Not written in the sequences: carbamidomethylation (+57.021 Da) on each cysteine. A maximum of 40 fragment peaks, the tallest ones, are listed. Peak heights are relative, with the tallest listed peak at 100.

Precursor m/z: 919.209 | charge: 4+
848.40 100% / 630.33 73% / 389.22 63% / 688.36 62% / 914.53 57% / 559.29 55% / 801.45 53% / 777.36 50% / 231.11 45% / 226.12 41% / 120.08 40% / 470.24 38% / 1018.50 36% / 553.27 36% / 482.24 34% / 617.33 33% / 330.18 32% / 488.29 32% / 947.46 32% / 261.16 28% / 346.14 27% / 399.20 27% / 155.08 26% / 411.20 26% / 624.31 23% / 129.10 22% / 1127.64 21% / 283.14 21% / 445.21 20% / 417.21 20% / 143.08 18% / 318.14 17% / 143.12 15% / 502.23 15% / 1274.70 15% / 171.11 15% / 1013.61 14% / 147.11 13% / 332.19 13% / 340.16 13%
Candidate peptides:
#1 [+26.0157]-FGVSAAAM[+15.9949]AVAAAPGAGGAAAAEEQTEFNVILAEVGANK, 90%
Modifications: an acetaldehyde adduct on the N-terminus and oxidation on M8
Monoisotopic mass: 3672.8094 Da
Explained intensity: 87%
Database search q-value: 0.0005
Protein: Large ribosomal subunit protein bL12 (rplL, Q0K605)
Residues: 31-69
Measured neutral mass: 3672.807 Da
Order taken from the database: F1-G2, A12-E27
Assignments:
  147.11 y1 +K
  261.16 y2 +N
  332.19 y3 +A
  389.22 y4 +G
  488.29 y5 +V
  617.33 y6 +E
  688.36 y7 +A
  801.45 y8 +L
  914.53 y9 +I
  1013.61 y10 +V
  1127.64 y11 +N
  1274.70 y12 +F
  231.11 b2 +[+26.0157]-FG
  330.18 b3 +V
  417.21 b4 +S
  559.29 b6 +AA
  630.33 b7 +A
  777.36 b8 +M[+15.9949]
  848.40 b9 +A
  947.46 b10 +V
  1018.50 b11 +A
  129.10 y1-H2O
  399.20 b4-H2O
  470.24 b5-H2O
  143.08 AA internal
  143.12 AV-CO internal
  155.08 PG internal
  171.11 AV internal
  226.12 APG internal
  283.14 PGAG internal
  340.16 PGAGG internal
  411.20 PGAGGA internal
  120.08 F immonium

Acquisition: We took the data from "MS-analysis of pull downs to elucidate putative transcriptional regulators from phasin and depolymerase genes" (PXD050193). Organism of origin: Cupriavidus necator H16. Promoter pull-down assays with crude protein extracts of a Ralstonia eutropha (Cupriavidus necator) H16-derived PHA copolymer-producing strain were used to find putative transcriptional regulators of the phasin gene phaP1 and the depolymerase genes phaZ3 and phaZ5. Extracts came from the growth phase (24 h, basal PHA) and the PHA-accumulation phase (72 h) on canola oil. Recorded for this sample: strain: Re2058/pCB113 (derived from H16); material: promoter pull-down eluate from crude protein extract; medium: mineral salts medium with canola oil and urea; treatment: promoter DNA pull-down. The protease here was trypsin. Note that the instrument was Q Exactive HF. These are deconvoluted peaks, so an ion of higher charge, the precursor included, can appear at its 1+ m/z.